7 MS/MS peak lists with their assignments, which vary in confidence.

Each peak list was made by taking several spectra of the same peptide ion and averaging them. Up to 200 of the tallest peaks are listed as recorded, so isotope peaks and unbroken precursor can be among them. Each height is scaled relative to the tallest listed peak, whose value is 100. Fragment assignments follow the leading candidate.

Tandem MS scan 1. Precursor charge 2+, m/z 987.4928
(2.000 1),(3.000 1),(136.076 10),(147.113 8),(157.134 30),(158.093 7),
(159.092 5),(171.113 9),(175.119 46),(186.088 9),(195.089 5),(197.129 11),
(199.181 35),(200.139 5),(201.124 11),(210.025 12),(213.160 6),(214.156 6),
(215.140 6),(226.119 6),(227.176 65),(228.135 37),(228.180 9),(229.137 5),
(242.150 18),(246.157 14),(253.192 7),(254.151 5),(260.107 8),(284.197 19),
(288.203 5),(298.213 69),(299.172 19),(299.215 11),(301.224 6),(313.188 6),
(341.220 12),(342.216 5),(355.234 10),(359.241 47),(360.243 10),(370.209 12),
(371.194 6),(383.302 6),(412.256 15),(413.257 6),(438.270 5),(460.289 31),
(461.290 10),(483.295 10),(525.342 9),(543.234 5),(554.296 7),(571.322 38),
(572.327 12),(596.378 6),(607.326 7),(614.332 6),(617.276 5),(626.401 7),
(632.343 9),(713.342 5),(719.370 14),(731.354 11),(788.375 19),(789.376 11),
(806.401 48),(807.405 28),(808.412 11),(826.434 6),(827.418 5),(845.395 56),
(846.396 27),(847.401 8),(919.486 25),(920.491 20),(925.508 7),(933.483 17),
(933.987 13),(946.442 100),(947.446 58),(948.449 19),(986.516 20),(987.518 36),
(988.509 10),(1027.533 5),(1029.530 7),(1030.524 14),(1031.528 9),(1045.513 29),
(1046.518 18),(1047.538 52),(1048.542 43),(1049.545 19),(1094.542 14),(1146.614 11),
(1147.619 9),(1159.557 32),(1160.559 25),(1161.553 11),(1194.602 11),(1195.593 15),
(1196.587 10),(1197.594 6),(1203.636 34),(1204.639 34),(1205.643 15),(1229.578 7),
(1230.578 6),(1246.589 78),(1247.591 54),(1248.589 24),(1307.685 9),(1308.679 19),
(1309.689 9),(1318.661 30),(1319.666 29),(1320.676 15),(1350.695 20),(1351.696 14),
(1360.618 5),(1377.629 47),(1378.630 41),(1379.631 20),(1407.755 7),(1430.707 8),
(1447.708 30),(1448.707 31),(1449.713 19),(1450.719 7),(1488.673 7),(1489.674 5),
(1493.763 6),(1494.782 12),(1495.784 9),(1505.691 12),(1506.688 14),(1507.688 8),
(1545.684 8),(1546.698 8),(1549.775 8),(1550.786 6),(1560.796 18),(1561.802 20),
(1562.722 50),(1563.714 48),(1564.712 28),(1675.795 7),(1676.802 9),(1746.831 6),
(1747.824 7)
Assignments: 158.093 is y1-NH3 | 171.113 is internal LG | 175.119 is y1 | 199.181 is a2 | 201.124 is internal VT | 227.176 is b2 | 228.180 is b2 iso1 | 242.150 is internal ALG | 246.157 is y2 | 298.213 is b3 | 299.215 is b3 iso1 | 342.216 is y3-NH3 | 355.234 is internal LALG | 359.241 is y3 | 360.243 is y3 iso1 | 371.194 is internal ALGQ(deam) | 554.296 is y5-NH3 | 571.322 is y5 | 572.327 is y5 iso1 | 713.342 is y6-H2O | 731.354 is y6 | 788.375 is y7 | 789.376 is y7 iso1 | 845.395 is y8 | 846.396 is y8 iso1 | 847.401 is y8 iso2 | 946.442 is y9 | 947.446 is y9 iso1 | 948.449 is y9 iso2 | 1045.513 is y10 | 1046.518 is y10 iso1 | 1159.557 is y11 | 1160.559 is y11 iso1 | 1161.553 is y11 iso2 | 1246.589 is y12 | 1247.591 is y12 iso1 | 1248.589 is y12 iso2 | 1377.629 is y13 | 1378.630 is y13 iso1 | 1379.631 is y13 iso2 | 1488.673 is y14-H2O | 1489.674 is y14-H2O iso1 | 1545.684 is y15-H2O | 1546.698 is y15-H2O iso1
Potential peptides:
#1 ILALGQ(deam)MSNVTGGC(cam)PDLAR | secure, 98%
Modifications: deamidation on Q6 and carbamidomethylation on C14 | Calculated mass: 1972.9710 Da | Species: Escherichia coli | Residues whose order the peaks leave open: L4-Q6, P15-D16

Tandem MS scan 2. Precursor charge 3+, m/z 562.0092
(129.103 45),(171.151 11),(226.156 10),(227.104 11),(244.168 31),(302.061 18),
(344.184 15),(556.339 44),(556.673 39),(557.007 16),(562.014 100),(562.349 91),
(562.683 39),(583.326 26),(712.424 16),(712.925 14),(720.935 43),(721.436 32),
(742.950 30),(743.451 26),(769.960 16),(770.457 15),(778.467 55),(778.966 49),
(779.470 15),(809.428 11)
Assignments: 129.103 is y1-H2O | 226.156 is y2-H2O | 244.168 is y2 | 556.339 is precursor-NH3^3+ | 556.673 is precursor-NH3^3+ iso1 | 557.007 is precursor-NH3^3+ iso2 | 562.014 is precursor^3+ | 562.349 is precursor^3+ iso1 | 562.683 is precursor^3+ iso2 | 712.424 is b13-NH3^2+ | 712.925 is b13-NH3^2+ iso1 | 720.935 is b13^2+ | 721.436 is b13^2+ iso1 | 742.950 is y13^2+ | 743.451 is y13^2+ iso1 | 769.960 is y14-NH3^2+ | 770.457 is y14-NH3^2+ iso1 | 778.467 is y14^2+ | 778.966 is y14^2+ iso1 | 779.470 is y14^2+ iso2
Potential peptides:
#1 KAILRPIGSRHPNPK | uncertain, 60%

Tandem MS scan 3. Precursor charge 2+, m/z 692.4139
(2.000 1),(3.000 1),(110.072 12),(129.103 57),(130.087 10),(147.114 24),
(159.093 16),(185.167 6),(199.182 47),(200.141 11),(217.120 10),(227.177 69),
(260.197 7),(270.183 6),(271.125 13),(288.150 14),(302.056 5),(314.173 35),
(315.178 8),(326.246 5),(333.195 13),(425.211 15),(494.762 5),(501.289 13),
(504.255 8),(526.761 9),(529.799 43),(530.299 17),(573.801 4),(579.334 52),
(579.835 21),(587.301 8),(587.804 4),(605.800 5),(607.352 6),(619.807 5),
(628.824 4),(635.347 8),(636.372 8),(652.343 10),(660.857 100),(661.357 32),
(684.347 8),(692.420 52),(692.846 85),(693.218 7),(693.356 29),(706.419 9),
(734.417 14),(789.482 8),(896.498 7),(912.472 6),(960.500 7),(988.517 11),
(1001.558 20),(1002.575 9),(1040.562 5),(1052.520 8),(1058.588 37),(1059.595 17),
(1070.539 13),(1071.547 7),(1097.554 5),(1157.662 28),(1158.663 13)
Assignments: 129.103 is y1-H2O | 130.087 is y1-NH3 | 147.114 is y1 | 199.182 is a2 | 227.177 is b2 | 260.197 is y2 | 270.183 is internal LVG | 326.246 is b3 | 501.289 is y9^2+ | 529.799 is y10^2+ | 530.299 is y10^2+ iso1 | 579.334 is y11^2+ | 579.835 is y11^2+ iso1 | 692.420 is precursor^2+ | 789.482 is y7 | 1058.588 is y10 | 1059.595 is y10 iso1 | 1157.662 is y11 | 1158.663 is y11 iso1
Potential peptides:
#1 ILVGPDASKDKLK | secure, 99%
Modifications: none | Calculated mass: 1382.8133 Da | Species: Escherichia coli | Residues whose order the peaks leave open: P5-D6, A7-K11

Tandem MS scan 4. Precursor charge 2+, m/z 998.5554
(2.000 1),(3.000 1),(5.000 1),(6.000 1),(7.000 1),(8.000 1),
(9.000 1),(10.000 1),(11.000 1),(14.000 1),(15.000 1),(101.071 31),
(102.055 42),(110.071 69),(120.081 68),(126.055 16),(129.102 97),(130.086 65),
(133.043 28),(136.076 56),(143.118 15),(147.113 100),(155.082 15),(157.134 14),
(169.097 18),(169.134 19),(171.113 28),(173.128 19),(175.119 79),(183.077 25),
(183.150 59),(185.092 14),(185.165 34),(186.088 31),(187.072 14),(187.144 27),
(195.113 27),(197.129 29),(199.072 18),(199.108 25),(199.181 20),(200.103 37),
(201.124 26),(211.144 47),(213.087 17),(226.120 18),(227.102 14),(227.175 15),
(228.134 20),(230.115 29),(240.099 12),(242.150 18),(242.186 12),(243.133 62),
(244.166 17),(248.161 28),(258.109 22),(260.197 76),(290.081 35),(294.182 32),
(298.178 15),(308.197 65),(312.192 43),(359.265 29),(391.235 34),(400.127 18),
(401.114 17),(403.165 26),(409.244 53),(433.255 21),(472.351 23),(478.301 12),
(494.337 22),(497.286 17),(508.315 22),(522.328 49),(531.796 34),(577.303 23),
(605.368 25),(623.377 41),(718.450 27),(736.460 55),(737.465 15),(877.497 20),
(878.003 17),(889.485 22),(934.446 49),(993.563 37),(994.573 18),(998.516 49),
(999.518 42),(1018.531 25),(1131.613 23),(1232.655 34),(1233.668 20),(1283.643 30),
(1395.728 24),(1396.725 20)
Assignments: 101.071 is imm(Q) | 102.055 is imm(E) | 129.102 is y1-H2O | 130.086 is y1-NH3 | 133.043 is imm(C(cam)) | 147.113 is y1 | 242.186 is y2-H2O | 243.133 is b2 | 260.197 is y2 | 308.197 is internal PPL | 312.192 is a3 | 359.265 is y3 | 403.165 is internal C(cam)EL | 409.244 is internal PPLT | 472.351 is y4 | 522.328 is internal PPLTL | 623.377 is internal PPLTLT | 877.497 is y15^2+ | 878.003 is y15^2+ iso1 | 889.485 is y7 | 1018.531 is y8 | 1131.613 is y9 | 1232.655 is y10 | 1233.668 is y10 iso1 | 1395.728 is b12 | 1396.725 is b12 iso1
Potential peptides:
#1 IEPPLTLTIEQC(cam)ELVIK | secure, 99%
Modifications: carbamidomethylation on C12 | Calculated mass: 1995.0962 Da | Species: Escherichia coli | Residues whose order the peaks leave open: I1-E2, P3-L7, Q11-C12

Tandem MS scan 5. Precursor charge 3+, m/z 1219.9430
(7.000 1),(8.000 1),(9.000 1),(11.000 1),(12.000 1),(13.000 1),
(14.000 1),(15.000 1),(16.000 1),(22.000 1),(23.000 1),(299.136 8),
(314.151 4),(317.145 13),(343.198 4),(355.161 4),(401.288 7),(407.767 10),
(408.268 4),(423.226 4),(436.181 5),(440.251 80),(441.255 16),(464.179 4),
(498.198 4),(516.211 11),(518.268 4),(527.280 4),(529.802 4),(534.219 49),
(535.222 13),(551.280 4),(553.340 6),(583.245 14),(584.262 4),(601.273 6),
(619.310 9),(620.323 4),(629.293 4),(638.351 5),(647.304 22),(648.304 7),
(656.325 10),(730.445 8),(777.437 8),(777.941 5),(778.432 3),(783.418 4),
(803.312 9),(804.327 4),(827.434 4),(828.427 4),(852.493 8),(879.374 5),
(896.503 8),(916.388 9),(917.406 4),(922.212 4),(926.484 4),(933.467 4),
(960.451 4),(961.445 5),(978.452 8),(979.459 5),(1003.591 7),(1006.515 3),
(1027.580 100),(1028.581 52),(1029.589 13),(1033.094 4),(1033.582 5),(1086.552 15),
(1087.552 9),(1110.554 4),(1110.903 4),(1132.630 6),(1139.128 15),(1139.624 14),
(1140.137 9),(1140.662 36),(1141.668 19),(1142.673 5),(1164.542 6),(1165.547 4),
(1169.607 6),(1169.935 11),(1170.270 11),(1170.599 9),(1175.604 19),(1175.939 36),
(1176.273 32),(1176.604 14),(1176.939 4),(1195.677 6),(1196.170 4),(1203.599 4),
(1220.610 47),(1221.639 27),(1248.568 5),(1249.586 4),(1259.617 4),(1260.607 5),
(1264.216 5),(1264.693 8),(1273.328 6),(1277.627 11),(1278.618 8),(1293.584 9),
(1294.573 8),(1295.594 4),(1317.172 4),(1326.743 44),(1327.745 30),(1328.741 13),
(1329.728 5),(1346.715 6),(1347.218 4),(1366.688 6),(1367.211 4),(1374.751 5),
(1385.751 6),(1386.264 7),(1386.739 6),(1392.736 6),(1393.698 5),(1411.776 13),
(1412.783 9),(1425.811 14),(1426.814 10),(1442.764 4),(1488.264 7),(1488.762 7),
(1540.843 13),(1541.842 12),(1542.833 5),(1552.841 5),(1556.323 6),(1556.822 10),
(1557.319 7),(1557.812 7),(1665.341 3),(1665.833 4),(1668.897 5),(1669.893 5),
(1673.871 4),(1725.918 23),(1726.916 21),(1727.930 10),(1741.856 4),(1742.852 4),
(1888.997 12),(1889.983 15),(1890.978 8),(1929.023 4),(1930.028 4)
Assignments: 299.136 is internal STQ-H2O | 317.145 is internal STQ | 401.288 is y3 | 464.179 is internal YGQD | 730.445 is y6 | 1027.580 is y9 | 1028.581 is y9 iso1 | 1029.589 is y9 iso2 | 1140.662 is y10 | 1141.668 is y10 iso1 | 1142.673 is y10 iso2 | 1326.743 is y11 | 1327.745 is y11 iso1 | 1328.741 is y11 iso2 | 1329.728 is y11 iso3 | 1425.811 is y12 | 1426.814 is y12 iso1 | 1540.843 is y13 | 1541.842 is y13 iso1 | 1542.833 is y13 iso2 | 1668.897 is y14 | 1669.893 is y14 iso1 | 1725.918 is y15 | 1726.916 is y15 iso1 | 1727.930 is y15 iso2 | 1888.997 is y16 | 1889.983 is y16 iso1 | 1890.978 is y16 iso2
Potential peptides:
#1 ISWM(ox)EIYTGEKSTQVYGQDVWLPAETLDLIR | probable, 90%
Modifications: oxidation on M4 | Calculated mass: 3656.8073 Da | Species: Escherichia coli | Residues whose order the peaks leave open: I1-V15, P23-E25, T26-D28, L29-R31

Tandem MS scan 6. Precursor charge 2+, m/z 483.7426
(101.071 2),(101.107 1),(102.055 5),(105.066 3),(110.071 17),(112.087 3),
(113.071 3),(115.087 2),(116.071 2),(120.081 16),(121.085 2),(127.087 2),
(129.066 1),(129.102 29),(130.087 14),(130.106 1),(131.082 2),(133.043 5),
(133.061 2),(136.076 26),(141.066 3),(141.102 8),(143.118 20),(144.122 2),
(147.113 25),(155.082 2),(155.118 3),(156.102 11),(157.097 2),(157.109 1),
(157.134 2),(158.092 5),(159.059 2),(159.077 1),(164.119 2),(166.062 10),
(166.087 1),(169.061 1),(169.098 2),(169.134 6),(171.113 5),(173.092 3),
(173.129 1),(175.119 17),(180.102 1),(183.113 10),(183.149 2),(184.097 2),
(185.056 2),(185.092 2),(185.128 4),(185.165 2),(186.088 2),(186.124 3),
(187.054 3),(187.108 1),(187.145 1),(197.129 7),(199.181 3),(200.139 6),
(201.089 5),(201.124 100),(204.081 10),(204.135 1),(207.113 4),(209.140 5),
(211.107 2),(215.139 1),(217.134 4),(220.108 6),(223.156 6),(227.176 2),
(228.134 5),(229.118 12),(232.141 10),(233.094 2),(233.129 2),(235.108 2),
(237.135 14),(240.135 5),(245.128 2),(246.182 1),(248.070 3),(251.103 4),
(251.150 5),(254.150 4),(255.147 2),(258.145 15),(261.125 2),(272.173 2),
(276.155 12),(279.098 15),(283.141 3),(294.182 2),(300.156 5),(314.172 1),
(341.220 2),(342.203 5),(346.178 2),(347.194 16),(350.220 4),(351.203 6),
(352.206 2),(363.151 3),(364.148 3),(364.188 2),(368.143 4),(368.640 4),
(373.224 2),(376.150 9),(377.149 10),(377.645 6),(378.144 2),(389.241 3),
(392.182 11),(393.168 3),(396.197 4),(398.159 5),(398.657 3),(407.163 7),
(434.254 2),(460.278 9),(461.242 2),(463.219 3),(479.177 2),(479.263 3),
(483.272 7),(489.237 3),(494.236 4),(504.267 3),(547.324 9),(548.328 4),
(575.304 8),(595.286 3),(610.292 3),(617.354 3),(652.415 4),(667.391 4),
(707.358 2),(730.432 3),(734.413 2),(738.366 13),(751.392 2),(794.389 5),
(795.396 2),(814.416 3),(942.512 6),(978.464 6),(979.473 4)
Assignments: 101.107 is imm(K) | 102.055 is imm(E) | 129.102 is y1-H2O | 130.087 is y1-NH3 | 130.106 is y1-H2O iso1 | 136.076 is imm(Y) | 147.113 is y1 | 201.124 is a2 | 211.107 is b2-H2O | 229.118 is b2 | 258.145 is y2-H2O | 276.155 is y2 | 300.156 is internal DIA | 314.172 is internal IAE | 347.194 is y3 | 364.188 is a3 | 392.182 is b3 | 460.278 is y4 | 463.219 is internal YDIA | 575.304 is y5 | 738.366 is y6
Potential peptides:
#1 DIYDIAEK | favoured, 70%
#2 IDYADLEK | outside chance, 20%
Different peptides fit this precursor.

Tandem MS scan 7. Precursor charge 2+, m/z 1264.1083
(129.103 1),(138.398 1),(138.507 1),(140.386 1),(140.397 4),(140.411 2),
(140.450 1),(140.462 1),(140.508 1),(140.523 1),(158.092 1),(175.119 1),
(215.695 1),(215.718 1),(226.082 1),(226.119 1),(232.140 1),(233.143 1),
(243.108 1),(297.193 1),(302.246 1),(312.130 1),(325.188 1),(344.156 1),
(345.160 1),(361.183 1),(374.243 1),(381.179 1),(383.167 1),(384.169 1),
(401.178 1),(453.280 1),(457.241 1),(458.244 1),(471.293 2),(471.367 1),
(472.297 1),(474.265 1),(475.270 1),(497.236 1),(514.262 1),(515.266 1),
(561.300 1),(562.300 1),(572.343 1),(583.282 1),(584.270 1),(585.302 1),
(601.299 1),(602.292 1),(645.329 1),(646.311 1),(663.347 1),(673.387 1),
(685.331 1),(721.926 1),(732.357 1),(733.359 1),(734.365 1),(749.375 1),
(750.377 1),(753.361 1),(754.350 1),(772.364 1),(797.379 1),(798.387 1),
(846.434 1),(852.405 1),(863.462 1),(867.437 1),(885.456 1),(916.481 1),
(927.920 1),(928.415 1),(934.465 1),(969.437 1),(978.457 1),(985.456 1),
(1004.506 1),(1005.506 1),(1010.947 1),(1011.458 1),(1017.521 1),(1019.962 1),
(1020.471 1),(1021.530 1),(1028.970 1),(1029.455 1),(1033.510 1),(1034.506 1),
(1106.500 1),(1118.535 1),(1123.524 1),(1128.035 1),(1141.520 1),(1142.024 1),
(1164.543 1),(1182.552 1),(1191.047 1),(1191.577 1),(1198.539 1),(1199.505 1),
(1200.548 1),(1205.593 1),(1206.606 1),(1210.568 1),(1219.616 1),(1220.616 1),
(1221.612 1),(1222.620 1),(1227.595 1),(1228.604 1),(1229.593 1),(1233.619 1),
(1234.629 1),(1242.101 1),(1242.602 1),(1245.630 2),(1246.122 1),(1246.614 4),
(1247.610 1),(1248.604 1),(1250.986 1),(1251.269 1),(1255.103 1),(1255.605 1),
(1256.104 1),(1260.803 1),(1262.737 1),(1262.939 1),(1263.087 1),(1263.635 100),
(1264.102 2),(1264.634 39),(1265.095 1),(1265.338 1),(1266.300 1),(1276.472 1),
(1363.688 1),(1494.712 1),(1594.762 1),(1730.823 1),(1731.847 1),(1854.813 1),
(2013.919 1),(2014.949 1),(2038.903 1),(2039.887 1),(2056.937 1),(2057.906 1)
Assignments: 129.103 is y1-H2O | 226.119 is internal PGA | 325.188 is internal PGAV | 374.243 is y4 | 383.167 is internal RED-H2O | 401.178 is internal RED | 471.293 is y5 | 472.297 is y5 iso1 | 497.236 is b4-NH3 | 514.262 is b4 | 515.266 is b4 iso1 | 572.343 is y6 | 585.302 is b5 | 601.299 is y13-H2O^2+ | 645.329 is y14-NH3^2+ | 673.387 is y7 | 797.379 is b7 | 798.387 is b7 iso1 | 916.481 is y10 | 927.920 is b18^2+ | 928.415 is b18^2+ iso1 | 969.437 is b19-H2O^2+ | 978.457 is b19^2+ | 1005.506 is a9 | 1017.521 is y11 | 1019.962 is b20-H2O^2+ | 1020.471 is b20-H2O^2+ iso1 | 1028.970 is b20^2+ | 1029.455 is b20^2+ iso1 | 1033.510 is b9 | 1034.506 is b9 iso1 | 1141.520 is b23^2+ | 1142.024 is b23^2+ iso1 | 1164.543 is b10 | 1182.552 is b24-NH3^2+ | 1191.047 is b24^2+ | 1198.539 is y24-H2O^2+ | 1219.616 is y13 | 1220.616 is y13 iso1 | 1221.612 is y13 iso2 | 1222.620 is y13 iso3 | 1255.103 is precursor-H2O^2+ | 1255.605 is precursor-H2O^2+ iso1 | 1256.104 is precursor-H2O^2+ iso2 | 1264.102 is precursor^2+ | 1363.688 is y15 | 1494.712 is y16 | 1730.823 is y18 | 1731.847 is y18 iso1 | 1854.813 is b18 | 2013.919 is y21 | 2014.949 is y21 iso1 | 2038.903 is b20-H2O | 2039.887 is b20-H2O iso1 | 2056.937 is b20 | 2057.906 is b20 iso1
Potential peptides:
#1 IREDAPDHVMGSTTTGGETTPGAVK | secure, 99%
Modifications: none | Calculated mass: 2526.2020 Da | Residues whose order the peaks leave open: I1-D4, P6-D7, H8-V9, G11-S12, G16-E18, G22-A23

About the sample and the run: Source organism: Escherichia coli. Acquired with HCD fragmentation.